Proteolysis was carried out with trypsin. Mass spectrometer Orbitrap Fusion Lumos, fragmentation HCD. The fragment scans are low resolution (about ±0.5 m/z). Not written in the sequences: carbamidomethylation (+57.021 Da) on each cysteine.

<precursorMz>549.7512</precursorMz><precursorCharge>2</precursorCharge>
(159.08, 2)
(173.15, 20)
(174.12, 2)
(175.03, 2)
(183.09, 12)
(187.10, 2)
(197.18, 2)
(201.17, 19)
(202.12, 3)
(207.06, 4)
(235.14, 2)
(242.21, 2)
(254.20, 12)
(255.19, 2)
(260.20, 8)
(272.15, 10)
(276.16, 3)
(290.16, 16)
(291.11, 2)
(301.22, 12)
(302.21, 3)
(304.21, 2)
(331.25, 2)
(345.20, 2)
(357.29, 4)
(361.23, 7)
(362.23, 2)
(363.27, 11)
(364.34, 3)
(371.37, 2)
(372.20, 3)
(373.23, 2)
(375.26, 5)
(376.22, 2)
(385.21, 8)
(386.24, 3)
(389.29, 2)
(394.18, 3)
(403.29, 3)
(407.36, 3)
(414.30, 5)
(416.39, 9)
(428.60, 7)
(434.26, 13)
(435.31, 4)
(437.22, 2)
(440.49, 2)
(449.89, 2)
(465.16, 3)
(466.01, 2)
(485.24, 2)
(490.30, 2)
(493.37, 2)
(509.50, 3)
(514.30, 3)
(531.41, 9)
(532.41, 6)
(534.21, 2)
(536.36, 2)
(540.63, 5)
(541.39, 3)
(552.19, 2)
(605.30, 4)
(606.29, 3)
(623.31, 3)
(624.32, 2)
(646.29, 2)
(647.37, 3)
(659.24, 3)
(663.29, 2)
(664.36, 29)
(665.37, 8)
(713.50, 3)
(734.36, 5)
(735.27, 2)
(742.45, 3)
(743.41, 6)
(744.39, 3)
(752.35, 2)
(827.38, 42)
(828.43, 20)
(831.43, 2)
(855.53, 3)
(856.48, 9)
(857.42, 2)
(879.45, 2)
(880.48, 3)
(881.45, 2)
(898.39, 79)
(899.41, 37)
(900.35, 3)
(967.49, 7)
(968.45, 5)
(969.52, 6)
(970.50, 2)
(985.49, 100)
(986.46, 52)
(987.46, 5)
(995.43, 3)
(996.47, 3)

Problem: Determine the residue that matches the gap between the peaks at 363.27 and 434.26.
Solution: The match is alanine (A): gap 70.99, residue mass 71.04.

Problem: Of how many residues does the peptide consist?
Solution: 10 residues.

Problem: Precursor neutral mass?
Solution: Result 1097.488 Da; calc: (m/z − 1.00728) × 2.

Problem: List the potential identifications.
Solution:
  ISAYDDASEK (confidence 99%)

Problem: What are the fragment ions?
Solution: y2 +EK = 276.16, y3 +S = 363.27, y4 +A = 434.26, y6 +DD = 664.36, y7 +Y = 827.38, y8 +A = 898.39, y9 +S = 985.49, b2 +IS = 201.17, b3 +A = 272.15, b4 +Y = 435.31, b6 +DD = 665.37, y8-H2O = 880.48, y9-H2O = 967.49, b2-H2O = 183.09, b3-H2O = 254.20, a2 = 173.15, a4 = 407.36, y3 isotope = 364.34, y7 isotope = 828.43, y8 isotope = 899.41, y9 isotope = 986.46